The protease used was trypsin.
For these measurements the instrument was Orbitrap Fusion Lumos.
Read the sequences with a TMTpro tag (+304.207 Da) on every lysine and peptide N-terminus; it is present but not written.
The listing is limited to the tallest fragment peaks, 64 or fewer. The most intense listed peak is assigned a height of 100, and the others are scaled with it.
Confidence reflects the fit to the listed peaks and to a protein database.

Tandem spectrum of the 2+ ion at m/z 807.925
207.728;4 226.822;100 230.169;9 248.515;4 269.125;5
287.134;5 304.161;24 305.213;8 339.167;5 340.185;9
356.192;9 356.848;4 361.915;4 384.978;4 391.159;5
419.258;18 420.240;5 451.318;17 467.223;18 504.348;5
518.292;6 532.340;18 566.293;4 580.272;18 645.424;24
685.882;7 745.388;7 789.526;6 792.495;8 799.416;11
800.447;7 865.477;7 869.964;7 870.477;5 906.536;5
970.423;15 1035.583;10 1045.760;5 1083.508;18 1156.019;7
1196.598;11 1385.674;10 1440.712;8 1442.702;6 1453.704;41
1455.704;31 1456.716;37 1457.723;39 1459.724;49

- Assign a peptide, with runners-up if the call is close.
  1. NIIFNEFEER [0.99]

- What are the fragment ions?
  {"y2-NH3": 287.134, "y2": 304.161, "cleaved tag": 305.213, "int(FNE)": 391.159, "b1": 419.258, "a2": 504.348, "b2": 532.340, "y4": 580.272, "b3": 645.424, "b4": 792.495, "parent-NH3²⁺": 799.416, "b5": 906.536, "y7": 970.423, "b6": 1035.583, "y8": 1083.508, "y9": 1196.598}

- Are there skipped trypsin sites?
  Missed sites: 0.

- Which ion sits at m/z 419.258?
  At m/z 419.258 the ion is b1, which denotes the first residue (N), charge 1+.

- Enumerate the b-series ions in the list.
  b1, b2, b3, b4, b5 and b6.